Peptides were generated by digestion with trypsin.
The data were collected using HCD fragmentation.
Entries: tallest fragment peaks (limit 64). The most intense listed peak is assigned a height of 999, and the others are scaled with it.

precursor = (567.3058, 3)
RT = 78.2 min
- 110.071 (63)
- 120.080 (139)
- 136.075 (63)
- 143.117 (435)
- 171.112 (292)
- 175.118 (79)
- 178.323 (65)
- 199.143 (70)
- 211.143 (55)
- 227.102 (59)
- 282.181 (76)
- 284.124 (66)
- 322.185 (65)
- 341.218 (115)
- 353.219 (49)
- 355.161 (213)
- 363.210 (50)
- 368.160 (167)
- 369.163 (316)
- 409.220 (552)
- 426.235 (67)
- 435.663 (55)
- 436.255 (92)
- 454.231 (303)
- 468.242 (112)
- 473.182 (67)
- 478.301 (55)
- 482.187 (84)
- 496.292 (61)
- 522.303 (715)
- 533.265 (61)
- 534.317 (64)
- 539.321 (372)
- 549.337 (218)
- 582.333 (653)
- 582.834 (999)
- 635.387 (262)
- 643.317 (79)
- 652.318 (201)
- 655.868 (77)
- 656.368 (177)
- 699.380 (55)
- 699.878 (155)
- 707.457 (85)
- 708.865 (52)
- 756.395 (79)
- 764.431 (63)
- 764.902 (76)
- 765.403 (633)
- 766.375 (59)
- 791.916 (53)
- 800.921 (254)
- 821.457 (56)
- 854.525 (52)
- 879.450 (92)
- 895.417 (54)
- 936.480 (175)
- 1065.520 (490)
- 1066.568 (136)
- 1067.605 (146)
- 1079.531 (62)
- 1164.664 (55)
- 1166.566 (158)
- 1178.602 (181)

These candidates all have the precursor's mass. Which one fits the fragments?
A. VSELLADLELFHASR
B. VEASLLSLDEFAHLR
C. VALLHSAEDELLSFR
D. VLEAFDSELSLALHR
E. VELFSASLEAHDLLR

C

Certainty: almost certain, 99%
Ion assignments:
175.118 y1
322.185 y2
409.220 y3
522.303 y4
635.387 y5
764.431 y6
879.450 y7
1079.531 y9
1166.566 y10
652.318 y11²⁺
708.865 y12²⁺
765.403 y13²⁺
800.921 y14²⁺
171.112 b2
821.457 b8
936.480 b9
1065.520 b10
533.265 b10²⁺
1178.602 b11
643.317 y11-H2O²⁺
756.395 y13-H2O²⁺
791.916 y14-H2O²⁺
143.117 a2
110.071 imm. H
120.080 imm. F